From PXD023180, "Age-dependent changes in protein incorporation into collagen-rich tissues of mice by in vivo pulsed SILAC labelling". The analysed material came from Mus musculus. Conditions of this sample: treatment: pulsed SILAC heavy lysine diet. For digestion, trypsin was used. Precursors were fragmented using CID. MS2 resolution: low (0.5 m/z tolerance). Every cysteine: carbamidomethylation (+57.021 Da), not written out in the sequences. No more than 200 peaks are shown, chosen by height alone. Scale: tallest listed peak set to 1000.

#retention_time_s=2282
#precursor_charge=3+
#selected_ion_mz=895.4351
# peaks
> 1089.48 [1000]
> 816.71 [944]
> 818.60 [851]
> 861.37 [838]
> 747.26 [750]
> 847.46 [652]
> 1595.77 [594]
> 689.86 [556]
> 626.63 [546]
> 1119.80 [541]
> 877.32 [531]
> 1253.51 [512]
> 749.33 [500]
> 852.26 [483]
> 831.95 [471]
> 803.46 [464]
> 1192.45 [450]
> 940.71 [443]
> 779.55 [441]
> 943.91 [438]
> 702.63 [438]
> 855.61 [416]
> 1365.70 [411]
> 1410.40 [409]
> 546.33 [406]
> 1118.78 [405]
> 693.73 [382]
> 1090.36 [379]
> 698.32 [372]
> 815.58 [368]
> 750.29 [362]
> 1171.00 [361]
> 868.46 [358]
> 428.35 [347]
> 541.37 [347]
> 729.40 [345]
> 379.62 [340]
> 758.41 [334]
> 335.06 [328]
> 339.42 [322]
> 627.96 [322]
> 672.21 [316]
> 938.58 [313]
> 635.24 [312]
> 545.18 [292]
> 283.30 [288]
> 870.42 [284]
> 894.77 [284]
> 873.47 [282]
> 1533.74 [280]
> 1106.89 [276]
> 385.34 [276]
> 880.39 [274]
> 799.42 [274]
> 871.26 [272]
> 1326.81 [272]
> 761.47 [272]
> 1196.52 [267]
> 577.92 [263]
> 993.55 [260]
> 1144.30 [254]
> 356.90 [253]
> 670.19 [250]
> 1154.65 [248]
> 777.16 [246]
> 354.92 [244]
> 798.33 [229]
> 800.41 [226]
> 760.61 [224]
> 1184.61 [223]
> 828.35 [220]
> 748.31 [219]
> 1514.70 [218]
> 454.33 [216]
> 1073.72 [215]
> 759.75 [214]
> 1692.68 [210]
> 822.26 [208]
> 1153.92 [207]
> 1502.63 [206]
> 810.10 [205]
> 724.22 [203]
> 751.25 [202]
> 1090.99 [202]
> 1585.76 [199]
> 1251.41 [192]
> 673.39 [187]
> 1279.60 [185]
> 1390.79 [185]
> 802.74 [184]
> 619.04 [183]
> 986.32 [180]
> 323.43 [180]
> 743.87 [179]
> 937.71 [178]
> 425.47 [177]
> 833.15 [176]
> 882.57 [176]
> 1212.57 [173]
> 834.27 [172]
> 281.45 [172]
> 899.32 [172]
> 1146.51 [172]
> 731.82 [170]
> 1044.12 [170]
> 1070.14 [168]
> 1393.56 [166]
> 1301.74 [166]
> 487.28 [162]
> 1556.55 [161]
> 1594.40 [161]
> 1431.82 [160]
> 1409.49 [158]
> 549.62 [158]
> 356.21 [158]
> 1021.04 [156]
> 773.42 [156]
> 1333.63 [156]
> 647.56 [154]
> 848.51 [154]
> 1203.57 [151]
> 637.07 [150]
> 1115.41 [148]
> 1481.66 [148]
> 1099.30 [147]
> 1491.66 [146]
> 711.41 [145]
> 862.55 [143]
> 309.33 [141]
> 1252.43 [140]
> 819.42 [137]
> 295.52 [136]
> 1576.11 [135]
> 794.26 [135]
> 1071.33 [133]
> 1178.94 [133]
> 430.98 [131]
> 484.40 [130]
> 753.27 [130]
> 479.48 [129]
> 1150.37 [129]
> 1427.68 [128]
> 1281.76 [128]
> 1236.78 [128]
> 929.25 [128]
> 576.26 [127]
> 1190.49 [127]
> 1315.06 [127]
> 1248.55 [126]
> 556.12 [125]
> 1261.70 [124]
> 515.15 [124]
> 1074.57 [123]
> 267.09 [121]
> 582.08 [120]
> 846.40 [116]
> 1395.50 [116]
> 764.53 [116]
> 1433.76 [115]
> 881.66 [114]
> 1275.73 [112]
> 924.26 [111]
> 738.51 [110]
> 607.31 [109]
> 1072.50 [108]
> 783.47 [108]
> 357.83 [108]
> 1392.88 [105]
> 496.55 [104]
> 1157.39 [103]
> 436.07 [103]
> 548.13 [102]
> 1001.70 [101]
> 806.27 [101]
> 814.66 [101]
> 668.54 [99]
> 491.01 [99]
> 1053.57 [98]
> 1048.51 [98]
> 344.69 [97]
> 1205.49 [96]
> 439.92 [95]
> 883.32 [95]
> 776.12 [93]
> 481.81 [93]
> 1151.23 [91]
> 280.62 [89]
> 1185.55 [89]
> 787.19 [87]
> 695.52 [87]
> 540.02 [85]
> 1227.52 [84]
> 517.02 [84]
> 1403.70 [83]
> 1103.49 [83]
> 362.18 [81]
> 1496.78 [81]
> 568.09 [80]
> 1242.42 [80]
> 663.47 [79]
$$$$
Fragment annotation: 861.37 [y7] | 855.61 [y14^2] | 1119.80 [y19^2] | 818.60 [y22^3 +GGT] | 1333.63 [y11-18] | 828.35 [b9-18] | 545.18 [b11^2 or y9^2] | 747.26 [b8 or y6] | 798.33 [y13^2 or b15^2] | 846.40 [b9 or b16^2] | 1089.48 [y9 or b11] | 862.55 [y7+i]
ID: TEGGTTVTVKDDQVYPMNPPKYDK isolated at M+1
Chance of being right: 50%
Not ruled out: none close